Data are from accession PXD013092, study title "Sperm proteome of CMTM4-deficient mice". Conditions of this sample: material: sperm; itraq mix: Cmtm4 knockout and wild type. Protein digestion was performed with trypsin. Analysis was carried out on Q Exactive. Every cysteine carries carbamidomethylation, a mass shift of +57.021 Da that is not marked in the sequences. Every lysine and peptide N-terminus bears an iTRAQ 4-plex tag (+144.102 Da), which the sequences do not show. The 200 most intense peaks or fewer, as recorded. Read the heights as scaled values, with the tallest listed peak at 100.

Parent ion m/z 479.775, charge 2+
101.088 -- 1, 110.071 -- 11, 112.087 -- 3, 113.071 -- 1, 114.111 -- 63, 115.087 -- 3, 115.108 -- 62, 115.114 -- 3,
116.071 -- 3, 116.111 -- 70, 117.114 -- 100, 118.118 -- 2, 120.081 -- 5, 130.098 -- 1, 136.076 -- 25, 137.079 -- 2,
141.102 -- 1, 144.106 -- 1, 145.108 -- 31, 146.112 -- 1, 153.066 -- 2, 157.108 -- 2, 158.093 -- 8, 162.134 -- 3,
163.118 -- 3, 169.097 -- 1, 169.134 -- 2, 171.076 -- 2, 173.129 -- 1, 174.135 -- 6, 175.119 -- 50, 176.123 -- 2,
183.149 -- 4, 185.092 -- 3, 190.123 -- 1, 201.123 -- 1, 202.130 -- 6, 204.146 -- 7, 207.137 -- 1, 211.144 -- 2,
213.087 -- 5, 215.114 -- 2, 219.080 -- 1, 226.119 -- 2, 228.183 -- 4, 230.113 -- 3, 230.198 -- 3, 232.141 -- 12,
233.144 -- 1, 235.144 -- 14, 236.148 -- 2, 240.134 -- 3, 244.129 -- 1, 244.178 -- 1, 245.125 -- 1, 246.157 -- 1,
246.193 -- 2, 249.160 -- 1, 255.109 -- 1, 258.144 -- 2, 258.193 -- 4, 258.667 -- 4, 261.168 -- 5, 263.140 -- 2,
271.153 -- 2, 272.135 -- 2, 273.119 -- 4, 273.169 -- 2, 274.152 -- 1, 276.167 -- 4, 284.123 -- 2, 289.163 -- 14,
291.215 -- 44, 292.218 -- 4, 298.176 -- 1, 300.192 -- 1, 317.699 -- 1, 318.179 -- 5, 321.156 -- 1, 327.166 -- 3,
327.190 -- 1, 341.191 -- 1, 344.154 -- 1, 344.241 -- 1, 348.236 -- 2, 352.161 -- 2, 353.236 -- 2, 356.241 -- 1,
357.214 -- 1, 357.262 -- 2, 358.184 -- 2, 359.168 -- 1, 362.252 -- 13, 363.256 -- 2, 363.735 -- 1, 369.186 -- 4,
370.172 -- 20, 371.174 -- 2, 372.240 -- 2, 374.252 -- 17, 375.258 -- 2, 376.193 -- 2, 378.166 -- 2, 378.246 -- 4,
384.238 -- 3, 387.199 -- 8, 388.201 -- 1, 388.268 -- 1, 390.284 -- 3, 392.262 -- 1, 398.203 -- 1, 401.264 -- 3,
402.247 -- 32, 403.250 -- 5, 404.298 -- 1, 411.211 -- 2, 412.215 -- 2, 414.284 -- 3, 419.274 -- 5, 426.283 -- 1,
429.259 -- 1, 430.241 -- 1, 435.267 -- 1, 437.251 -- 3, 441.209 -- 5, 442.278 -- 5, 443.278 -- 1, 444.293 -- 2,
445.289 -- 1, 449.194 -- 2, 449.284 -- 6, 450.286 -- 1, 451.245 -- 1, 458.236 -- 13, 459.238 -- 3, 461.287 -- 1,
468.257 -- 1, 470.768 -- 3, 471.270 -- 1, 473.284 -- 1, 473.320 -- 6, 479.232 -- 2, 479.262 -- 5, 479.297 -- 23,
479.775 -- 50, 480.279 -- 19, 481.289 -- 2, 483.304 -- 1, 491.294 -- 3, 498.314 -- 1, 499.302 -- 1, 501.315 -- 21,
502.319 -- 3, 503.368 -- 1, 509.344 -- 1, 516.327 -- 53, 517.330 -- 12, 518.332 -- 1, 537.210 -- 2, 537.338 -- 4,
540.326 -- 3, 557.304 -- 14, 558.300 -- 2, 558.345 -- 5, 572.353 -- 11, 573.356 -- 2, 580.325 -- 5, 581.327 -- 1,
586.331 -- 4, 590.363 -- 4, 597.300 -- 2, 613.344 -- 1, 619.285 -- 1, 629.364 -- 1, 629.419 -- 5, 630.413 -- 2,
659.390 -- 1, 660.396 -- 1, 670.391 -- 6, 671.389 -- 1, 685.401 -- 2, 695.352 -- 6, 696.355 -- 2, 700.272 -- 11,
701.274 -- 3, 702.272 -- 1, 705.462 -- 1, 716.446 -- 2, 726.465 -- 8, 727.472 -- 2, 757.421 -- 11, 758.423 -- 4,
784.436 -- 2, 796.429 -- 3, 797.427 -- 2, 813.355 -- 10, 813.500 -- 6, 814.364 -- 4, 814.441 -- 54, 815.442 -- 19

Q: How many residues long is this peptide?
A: It has 8 residues.

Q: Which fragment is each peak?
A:
mz,ion
175.119,y1 +R
387.199,y3 +PD
458.236,y4 +A
557.304,y5 +V
670.391,y6 +L
757.421,y7 +S
202.130,b1 +G
289.163,b2 +S
402.247,b3 +L
501.315,b4 +V
572.353,b5 +A
784.436,b7 +PD
157.108,y1-H2O
158.093,y1-NH3
272.135,y2-H2O
273.119,y2-NH3
369.186,y3-H2O
370.172,y3-NH3
441.209,y4-NH3
271.153,b2-H2O
384.238,b3-H2O
483.304,b4-H2O
174.135,a1
261.168,a2
374.252,a3
473.320,a4
470.768,prec-H2O²⁺
479.775,prec²⁺
284.123,int APD
300.192,int SLV
112.087,imm. R-NH3
145.108,whole tag
114.111,reporter ion
115.108,reporter ion
115.114,reporter ion
116.111,reporter ion
117.114,reporter ion
118.118,reporter ion+i
146.112,whole tag+i
176.123,y1+i
371.174,y3-NH3+i
375.258,a3+i
388.201,y3+i
403.250,b3+i
459.238,y4+i
471.270,prec-H2O²⁺+i
480.279,prec²⁺+i
502.319,b4+i
573.356,b5+i
671.389,y6+i
758.423,y7+i

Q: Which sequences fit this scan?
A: GSLVAPDR
Reliability: confident
Competing matches: nothing close

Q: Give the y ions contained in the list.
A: y1, y3, y4, y5, y6 and y7.

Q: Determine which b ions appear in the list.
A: b1, b2, b3, b4, b5 and b7.

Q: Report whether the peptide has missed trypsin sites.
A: No site was missed.